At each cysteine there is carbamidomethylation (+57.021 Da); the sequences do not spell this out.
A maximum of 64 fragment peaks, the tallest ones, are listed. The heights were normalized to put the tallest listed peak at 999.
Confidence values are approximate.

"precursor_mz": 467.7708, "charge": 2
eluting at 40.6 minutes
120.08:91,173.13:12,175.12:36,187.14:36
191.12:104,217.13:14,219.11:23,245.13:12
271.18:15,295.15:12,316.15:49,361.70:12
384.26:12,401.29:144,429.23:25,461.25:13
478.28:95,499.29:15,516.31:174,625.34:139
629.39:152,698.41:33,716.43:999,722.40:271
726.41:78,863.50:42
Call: AFSLDLIR (99%)
Mods: none
Formula: C43H71N11O12
Theoretical neutral mass: 933.5284 Da
Matched intensity: 73%
Bond coverage: 6 of 7
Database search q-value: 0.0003
Protein match: PCI domain-containing protein (PPAR00522_LOCUS22308, A0A7S0YXQ5)
Measured neutral mass: 933.527 Da
Peak labels:
- y1+, 175.12
- y3+, 401.29
- y4+, 516.31
- y5+, 629.39
- y6+, 716.43
- y7+, 863.50
- b2+, 219.11
- y2-NH3+, 271.18
- y3-NH3+, 384.26
- y4-NH3+, 499.29
- y6-H2O+, 698.41
- a2+, 191.12
- internal SLD, 316.15
- internal SLDL, 429.23
- imm(F), 120.08

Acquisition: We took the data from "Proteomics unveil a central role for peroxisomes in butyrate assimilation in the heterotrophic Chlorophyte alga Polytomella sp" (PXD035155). The analysed material came from Polytomella sp. SAG 198.80. Sample details: strain: SAG 198.80; material: cells; medium: HBP medium with butyrate (1 gC/L); time: exponential growth phase. Digestion enzyme: trypsin. These spectra were measured on Q Exactive HF.